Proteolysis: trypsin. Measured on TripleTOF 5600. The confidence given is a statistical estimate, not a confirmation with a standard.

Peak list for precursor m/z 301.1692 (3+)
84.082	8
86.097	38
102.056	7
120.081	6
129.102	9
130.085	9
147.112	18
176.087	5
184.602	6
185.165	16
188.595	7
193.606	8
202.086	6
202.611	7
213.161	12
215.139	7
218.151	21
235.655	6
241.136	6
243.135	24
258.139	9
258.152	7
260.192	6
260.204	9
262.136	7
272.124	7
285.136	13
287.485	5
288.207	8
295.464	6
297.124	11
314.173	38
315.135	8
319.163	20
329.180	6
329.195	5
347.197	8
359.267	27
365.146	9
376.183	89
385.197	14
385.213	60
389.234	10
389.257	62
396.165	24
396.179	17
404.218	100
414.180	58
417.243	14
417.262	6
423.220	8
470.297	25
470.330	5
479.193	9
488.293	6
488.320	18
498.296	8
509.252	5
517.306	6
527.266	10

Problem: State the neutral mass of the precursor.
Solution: The neutral mass is 900.486 Da, from (m/z − 1.00728) × 3.

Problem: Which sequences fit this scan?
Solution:
1. LEAALGEAK: probable

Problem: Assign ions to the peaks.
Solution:
- immonium K-NH3, 84.082
- immonium L/I, 86.097
- immonium E, 102.056
- y1-H2O, 129.102
- y1-NH3, 130.085
- y1, 147.112
- y4-H2O^2, 193.606
- y4^2, 202.611
- a2, 215.139
- y2, 218.151
- b2, 243.135
- int EAA, 272.124
- b3, 314.173
- y3-H2O, 329.180
- y3, 347.197
- b4, 385.213
- y4, 404.218
- b5, 498.296
- y5, 517.306

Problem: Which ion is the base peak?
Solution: m/z 404.218 corresponds to y4, i.e. the last 4 residues (GEAK), charge 1+.

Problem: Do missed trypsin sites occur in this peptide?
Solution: There are none.

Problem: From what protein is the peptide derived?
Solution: Prelamin-A/C (LMNA, P02545), residues 172 to 180.

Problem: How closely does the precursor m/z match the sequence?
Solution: Theoretical m/z 301.1712; mass error -6.5 ppm.